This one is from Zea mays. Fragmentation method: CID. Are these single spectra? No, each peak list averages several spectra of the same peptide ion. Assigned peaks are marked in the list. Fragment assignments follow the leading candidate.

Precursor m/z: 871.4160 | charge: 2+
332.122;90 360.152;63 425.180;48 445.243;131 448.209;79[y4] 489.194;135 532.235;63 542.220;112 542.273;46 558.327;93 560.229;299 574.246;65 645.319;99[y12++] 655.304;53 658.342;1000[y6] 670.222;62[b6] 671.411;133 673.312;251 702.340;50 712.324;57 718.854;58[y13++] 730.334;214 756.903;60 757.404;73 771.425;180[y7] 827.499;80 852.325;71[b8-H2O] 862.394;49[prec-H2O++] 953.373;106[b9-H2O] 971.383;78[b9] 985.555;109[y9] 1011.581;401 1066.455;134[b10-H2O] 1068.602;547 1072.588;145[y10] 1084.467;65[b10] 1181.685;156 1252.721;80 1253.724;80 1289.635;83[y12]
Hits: {"SSMFGC(+57.02)SLTIPITDGR": "90%"}
PTMs: carbamidomethylation on C6 | Calculated monoisotopic mass: 1740.8175 Da | Backbone bonds with an ion: 7 of 15 | Order taken from the database: S1-M3, G5-C6, L8-T9, P11-I12, T13-R16